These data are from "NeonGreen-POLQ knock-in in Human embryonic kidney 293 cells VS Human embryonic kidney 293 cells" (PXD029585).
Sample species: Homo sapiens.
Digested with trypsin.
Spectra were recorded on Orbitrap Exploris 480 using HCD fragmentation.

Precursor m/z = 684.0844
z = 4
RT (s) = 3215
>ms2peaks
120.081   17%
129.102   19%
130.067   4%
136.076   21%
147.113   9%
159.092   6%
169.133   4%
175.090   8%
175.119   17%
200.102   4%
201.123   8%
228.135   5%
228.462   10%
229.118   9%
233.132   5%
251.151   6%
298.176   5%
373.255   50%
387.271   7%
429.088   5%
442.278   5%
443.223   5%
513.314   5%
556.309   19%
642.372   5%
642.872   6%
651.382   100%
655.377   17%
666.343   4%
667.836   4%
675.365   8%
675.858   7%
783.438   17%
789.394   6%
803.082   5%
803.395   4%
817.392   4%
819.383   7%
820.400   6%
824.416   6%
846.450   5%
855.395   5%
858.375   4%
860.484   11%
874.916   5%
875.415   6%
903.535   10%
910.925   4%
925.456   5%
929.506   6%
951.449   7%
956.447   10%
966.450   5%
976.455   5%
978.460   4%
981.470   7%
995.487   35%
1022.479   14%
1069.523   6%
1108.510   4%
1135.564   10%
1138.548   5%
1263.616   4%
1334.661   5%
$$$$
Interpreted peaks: 147.11 (y1+ +K) | 820.40 (y7+) | 951.45 (y8+ +M) | 1022.48 (y9+ +A) | 1135.56 (y10+ +L) | 1263.62 (y11+ +Q) | 1334.66 (y12+ +A) | 667.84 (y12++) | 817.39 (y15++ +GNQ) | 874.92 (y16++ +D) | 443.22 (b4+) | 556.31 (b5+ +L) | 655.38 (b6+ +V) | 783.44 (b7+ +Q) | 129.10 (y1-H2O+) | 803.40 (y7-NH3+) | 875.42 (y16++ 13C)
Putative peptide: KENALVQMADGNQAQLAMS(+27.99)HLNGHK 0.80
Measured neutral mass: 2732.308 Da